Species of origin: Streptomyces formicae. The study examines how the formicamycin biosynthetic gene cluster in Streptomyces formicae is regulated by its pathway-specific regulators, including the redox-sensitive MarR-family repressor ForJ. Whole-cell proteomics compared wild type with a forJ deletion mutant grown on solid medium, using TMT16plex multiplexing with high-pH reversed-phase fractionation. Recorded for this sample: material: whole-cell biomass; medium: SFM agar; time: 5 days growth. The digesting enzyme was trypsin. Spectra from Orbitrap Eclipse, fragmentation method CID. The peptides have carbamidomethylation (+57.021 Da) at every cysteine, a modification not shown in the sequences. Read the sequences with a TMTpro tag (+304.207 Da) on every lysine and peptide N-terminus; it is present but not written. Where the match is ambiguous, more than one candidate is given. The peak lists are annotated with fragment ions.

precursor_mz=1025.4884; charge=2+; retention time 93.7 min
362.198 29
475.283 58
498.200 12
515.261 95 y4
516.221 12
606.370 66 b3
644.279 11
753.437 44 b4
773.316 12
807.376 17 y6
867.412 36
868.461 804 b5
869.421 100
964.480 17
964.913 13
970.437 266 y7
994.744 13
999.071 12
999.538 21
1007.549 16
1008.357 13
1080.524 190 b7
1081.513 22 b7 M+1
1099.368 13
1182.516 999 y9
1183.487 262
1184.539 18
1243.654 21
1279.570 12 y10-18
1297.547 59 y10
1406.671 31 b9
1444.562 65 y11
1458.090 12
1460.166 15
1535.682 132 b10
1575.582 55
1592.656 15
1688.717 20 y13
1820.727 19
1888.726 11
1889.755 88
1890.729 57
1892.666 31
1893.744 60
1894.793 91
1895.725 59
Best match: GLMFDPDYYEGPWR
Confidence: near certain
Other candidates: none found
Molecular formula: C90[13C]7H133N19[15N]2O26S
Calculated monoisotopic mass: 2048.9627 Da
Precursor mass error: -0.2 ppm
Explained intensity: 70%
Source protein: Glycosyl hydrolase family 109 protein (KY5_0521, A0A291Q1E4)
Protein positions: 245-258
Protein's organism: Streptomyces formicae